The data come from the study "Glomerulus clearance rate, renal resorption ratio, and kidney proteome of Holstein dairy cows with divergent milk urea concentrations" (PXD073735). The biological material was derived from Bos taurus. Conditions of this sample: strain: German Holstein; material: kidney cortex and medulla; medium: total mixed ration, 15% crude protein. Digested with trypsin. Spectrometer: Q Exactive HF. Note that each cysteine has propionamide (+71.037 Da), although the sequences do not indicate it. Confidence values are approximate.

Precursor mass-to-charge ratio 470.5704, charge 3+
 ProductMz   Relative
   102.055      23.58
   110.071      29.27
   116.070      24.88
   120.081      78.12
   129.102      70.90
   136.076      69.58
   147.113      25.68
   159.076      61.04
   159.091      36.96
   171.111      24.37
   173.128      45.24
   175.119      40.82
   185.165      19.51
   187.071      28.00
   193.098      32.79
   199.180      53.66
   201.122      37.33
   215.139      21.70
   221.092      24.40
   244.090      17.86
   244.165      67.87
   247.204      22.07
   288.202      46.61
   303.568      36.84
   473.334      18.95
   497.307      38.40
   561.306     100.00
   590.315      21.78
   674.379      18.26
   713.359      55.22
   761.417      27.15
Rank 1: DAGYEISLGLM[Oxidation]PK (99%)
Elemental formula: C62H100N14O21S; Monoisotopic mass: 1408.6908 Da; Explained intensity: 43%; Backbone bonds with an ion: 6 of 12; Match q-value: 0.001; Organism: Bos taurus
Fragment annotation: 102.055 is immonium E | 129.102 is y1-H2O | 136.076 is immonium Y | 147.113 is y1 | 159.076 is a2 | 187.071 is b2 | 244.090 is b3 | 244.165 is y2 | 497.307 is y5-CH4SO | 561.306 is y5 | 761.417 is y7